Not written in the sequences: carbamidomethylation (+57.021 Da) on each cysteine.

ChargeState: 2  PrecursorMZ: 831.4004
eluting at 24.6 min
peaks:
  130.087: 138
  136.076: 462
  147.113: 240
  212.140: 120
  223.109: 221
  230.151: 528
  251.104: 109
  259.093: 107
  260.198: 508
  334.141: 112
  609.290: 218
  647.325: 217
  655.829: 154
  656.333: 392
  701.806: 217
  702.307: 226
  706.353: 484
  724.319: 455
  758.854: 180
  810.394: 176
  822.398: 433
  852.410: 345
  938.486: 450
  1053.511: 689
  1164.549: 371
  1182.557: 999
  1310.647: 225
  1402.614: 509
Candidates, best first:
  YSTKEDKYEEEIK (99%)
Calculated mass: 1660.7832 Da; Mass error: +1.8 ppm; Bonds covered: 9 of 12; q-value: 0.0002; Neutral mass: 1660.786 Da; Residues whose order the peaks leave open: Y1-S2
Fragment matches: 147.113 -> y1, 260.198 -> y2, 647.325 -> y5, 810.394 -> y6, 938.486 -> y7, 1053.511 -> y8, 1182.557 -> y9, 1310.647 -> y10, 655.829 -> y10²⁺, 706.353 -> y11²⁺, 251.104 -> b2, 609.290 -> b5, 724.319 -> b6, 852.410 -> b7, 1402.614 -> b11, 701.806 -> b11²⁺, 130.087 -> y1-NH3, 1164.549 -> y9-H2O, 334.141 -> b3-H2O, 223.109 -> a2, 822.398 -> prec-H2O²⁺, 212.140 -> internal TK-H2O, 230.151 -> internal TK, 259.093 -> internal EE, 136.076 -> imm. Y, 702.307 -> b11²⁺ isotope

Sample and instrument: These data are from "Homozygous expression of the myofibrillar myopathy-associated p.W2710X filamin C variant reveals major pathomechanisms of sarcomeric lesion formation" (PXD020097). Derived from Mus musculus. Laser microdissection of type I and II soleus fiber sarcoplasm; formic acid lysis, reduction/alkylation, tryptic digestion; ~200 ng peptides on UltiMate 3000 nano LC coupled to Q Exactive, label-free DDA; Mascot search, spectral counting. The protease used was trypsin. Instrument | Q Exactive.